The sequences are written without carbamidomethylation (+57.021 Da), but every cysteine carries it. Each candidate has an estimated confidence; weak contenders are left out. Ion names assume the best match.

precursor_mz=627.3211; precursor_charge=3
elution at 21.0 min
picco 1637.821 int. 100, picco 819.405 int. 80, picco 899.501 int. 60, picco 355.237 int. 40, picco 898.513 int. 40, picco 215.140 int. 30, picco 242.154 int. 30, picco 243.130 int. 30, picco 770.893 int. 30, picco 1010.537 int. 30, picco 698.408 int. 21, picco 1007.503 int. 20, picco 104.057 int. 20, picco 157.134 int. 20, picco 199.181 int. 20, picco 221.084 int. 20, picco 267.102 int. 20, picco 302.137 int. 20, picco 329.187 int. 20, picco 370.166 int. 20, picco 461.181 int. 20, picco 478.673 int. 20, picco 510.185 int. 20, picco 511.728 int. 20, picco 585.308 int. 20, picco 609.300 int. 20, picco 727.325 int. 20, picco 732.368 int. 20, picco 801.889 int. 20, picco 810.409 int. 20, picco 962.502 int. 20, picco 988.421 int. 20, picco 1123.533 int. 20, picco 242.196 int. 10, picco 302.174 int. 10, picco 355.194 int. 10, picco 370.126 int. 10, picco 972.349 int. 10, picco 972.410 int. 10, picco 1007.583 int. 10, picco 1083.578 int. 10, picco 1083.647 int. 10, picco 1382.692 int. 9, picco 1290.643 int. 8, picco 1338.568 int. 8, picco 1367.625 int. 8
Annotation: 585.31 (y5+), 698.41 (y6+ +I), 770.89 (y14++), 1637.82 (y15+ +P), 819.41 (y15++), 243.13 (b2+ +LE), 727.33 (b7+), 1382.69 (b13+), 810.41 (y15-H2O++), 215.14 (a2+)
Best candidate: LEPSANDNLDIISHVSR
Match probability: 90%
Modifications: none; Molecular formula: C79H130N24O29; Calculated monoisotopic mass: 1878.9436 Da; Precursor mass error: -1.1 ppm; Bond coverage: 6 of 16; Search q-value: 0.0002

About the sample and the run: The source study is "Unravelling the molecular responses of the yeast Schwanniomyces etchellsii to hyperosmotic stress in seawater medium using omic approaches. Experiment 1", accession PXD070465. Sample details: organism: Schwanniomyces etchellsii; strain: CECT 11406; material: yeast cells. The proteins underwent trypsin digestion. Mass spectrometer: TripleTOF 6600+.